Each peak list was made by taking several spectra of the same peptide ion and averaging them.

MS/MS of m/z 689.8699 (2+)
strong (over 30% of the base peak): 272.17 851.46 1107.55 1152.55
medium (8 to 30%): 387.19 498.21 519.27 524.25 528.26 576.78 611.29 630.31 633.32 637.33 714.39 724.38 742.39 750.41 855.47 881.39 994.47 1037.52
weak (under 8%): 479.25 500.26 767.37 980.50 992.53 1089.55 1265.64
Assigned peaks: 272.17 y2 | 387.19 y3 | 524.25 y4 | 637.33 y5 | 750.41 y6 | 851.46 y7 | 980.50 y8 | 1037.52 y9 | 519.27 y9^2 | 1152.55 y10 | 576.78 y10^2 | 1265.64 y11 | 633.32 y11^2 | 528.26 b5 | 742.39 b7 | 855.47 b8 | 992.53 b9 | 1107.55 b10 | 611.29 b6-H2O | 724.38 b7-H2O | 1089.55 b10-H2O | 500.26 a5 | 714.39 a7 | 479.25 int(LLHD)
Peptide matches: {"IIDGETLLHDPR": "99%"}
PTMs: none; Elemental formula: C60H99N17O20; Calculated mass: 1377.7252 Da; Bonds covered: 10 of 11; Residues the ladder does not order: P11-R12

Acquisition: Sample from Zea mays. The peptide ions were fragmented by CID.